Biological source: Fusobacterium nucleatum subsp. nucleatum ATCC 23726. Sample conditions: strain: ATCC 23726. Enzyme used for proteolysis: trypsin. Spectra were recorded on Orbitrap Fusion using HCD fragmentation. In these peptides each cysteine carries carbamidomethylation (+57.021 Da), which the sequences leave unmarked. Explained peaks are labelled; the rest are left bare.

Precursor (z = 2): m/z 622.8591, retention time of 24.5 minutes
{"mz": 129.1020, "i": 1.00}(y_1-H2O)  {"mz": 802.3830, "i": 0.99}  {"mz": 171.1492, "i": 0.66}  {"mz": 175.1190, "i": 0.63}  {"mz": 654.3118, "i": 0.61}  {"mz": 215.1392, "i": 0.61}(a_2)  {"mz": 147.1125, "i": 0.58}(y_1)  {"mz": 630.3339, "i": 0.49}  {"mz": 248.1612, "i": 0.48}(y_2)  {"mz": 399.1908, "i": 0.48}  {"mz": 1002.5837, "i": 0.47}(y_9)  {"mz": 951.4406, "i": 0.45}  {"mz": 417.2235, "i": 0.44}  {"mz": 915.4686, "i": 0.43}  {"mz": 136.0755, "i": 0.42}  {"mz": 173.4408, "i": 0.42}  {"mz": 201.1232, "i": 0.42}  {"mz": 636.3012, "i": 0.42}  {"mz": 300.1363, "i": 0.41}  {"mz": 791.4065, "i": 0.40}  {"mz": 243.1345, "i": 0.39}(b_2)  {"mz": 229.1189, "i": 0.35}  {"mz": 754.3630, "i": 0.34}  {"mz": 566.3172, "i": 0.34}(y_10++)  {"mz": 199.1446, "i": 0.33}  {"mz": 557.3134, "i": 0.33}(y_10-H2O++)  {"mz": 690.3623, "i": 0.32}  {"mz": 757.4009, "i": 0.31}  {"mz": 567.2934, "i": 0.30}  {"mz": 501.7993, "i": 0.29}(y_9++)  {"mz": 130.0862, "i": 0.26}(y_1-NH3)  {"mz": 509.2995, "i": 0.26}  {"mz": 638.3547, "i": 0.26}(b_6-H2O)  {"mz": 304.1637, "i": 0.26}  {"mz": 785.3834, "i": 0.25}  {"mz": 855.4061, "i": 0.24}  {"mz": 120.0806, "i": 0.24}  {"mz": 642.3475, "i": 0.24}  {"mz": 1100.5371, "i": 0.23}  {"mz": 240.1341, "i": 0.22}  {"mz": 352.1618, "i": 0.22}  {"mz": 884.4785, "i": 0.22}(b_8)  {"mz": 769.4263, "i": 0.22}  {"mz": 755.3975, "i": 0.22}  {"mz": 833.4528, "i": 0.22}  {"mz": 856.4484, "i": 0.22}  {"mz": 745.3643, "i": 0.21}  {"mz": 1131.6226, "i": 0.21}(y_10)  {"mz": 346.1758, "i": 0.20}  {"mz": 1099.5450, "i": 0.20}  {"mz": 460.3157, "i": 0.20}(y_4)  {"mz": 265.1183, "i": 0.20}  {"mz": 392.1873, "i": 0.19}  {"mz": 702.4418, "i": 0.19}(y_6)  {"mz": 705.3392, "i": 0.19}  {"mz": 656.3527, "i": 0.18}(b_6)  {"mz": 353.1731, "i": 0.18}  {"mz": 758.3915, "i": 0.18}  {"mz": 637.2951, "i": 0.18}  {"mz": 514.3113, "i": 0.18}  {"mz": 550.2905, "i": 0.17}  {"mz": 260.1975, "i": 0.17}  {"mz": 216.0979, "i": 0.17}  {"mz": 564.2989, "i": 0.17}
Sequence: IEGDKLEVLTK
Estimated confidence: 99%
Modified residues: none | Chemical formula: C55H97N13O19 | Bonds covered: 8 of 10 | Source protein: UDP-N-acetylglucosamine 1-carboxyvinyltransferase (murA, Q8RIQ1) | Organism: Fusobacterium nucleatum | Measured neutral mass: 1243.704 Da